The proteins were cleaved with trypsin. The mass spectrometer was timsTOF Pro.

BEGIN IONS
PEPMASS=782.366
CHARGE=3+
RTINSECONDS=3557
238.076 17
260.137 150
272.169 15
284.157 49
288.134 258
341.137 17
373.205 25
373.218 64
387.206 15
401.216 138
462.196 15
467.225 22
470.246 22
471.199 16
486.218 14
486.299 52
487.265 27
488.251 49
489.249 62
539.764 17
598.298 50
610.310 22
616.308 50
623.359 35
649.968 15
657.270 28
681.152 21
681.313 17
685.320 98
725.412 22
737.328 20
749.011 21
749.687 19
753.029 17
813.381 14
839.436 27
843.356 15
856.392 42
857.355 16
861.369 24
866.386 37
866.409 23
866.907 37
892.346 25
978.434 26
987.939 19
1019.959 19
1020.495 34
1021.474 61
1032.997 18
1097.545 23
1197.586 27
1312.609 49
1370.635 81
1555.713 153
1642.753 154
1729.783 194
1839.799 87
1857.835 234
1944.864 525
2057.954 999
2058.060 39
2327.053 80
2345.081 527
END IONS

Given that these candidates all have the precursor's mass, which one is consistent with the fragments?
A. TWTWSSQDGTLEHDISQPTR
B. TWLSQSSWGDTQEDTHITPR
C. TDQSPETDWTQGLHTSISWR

The answer is TWLSQSSWGDTQEDTHITPR, option B. How many b and y ions does each candidate match? 4 for A, 18 for B and 0 for C.

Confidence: very strong, 99%
Peaks accounted for: 260.137 = a2, 272.169 = y2, 288.134 = b2, 373.218 = y3, 401.216 = b3, 467.225 = int. DTHI, 486.299 = y4, 488.251 = b4, 539.764 = y9-H2O 2+, 598.298 = b5-H2O, 616.308 = b5, 623.359 = y5, 685.320 = y12 2+, 839.436 = y7, 856.392 = y15-H2O 2+, 1197.586 = y10, 1312.609 = y11, 1555.713 = y13, 1642.753 = y14, 1729.783 = y15, 1857.835 = y16, 1944.864 = y17, 2057.954 = y18, 2345.081 = p